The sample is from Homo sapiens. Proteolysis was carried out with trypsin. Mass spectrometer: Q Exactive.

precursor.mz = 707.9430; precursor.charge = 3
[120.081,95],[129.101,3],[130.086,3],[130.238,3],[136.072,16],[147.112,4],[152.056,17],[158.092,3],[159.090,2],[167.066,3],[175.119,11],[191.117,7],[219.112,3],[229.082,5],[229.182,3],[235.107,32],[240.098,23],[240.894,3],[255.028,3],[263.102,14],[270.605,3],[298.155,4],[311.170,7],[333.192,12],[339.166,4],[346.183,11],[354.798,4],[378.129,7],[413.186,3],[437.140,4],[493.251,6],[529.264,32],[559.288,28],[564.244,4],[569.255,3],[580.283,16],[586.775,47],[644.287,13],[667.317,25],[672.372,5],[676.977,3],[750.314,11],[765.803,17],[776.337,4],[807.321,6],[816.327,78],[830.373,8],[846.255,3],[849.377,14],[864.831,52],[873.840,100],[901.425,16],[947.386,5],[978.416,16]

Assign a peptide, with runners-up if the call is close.
[Acetyl]-ADFDTY[Phospho]DDRAYSSFGGGR
Assignment confidence: 99%

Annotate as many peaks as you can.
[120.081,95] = imm(F),[129.101,3] = n/a,[130.086,3] = n/a,[130.238,3] = n/a,[136.072,16] = n/a,[147.112,4] = n/a,[152.056,17] = n/a,[158.092,3] = y1-NH3,[159.090,2] = n/a,[167.066,3] = n/a,[175.119,11] = y1,[191.117,7] = n/a,[219.112,3] = n/a,[229.082,5] = b2,[229.182,3] = n/a,[235.107,32] = int. AY,[240.098,23] = n/a,[240.894,3] = n/a,[255.028,3] = n/a,[263.102,14] = int. DF,[270.605,3] = n/a,[298.155,4] = n/a,[311.170,7] = n/a,[333.192,12] = n/a,[339.166,4] = n/a,[346.183,11] = y4,[354.798,4] = n/a,[378.129,7] = int. DFD,[413.186,3] = n/a,[437.140,4] = n/a,[493.251,6] = y5,[529.264,32] = y10++,[559.288,28] = n/a,[564.244,4] = n/a,[569.255,3] = n/a,[580.283,16] = y6,[586.775,47] = y11++,[644.287,13] = y12++,[667.317,25] = y7,[672.372,5] = n/a,[676.977,3] = n/a,[750.314,11] = n/a,[765.803,17] = y13++,[776.337,4] = n/a,[807.321,6] = y14-H2O++,[816.327,78] = y14++,[830.373,8] = y8,[846.255,3] = n/a,[849.377,14] = n/a,[864.831,52] = y15-H2O++,[873.840,100] = y15++,[901.425,16] = n/a,[947.386,5] = n/a,[978.416,16] = n/a

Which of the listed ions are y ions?
y1, y4, y5, y6, y7, y8, y10, y11, y12, y13, y14 and y15.

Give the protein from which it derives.
Eukaryotic translation initiation factor 4H (EIF4H, Q15056), residues 2 to 19.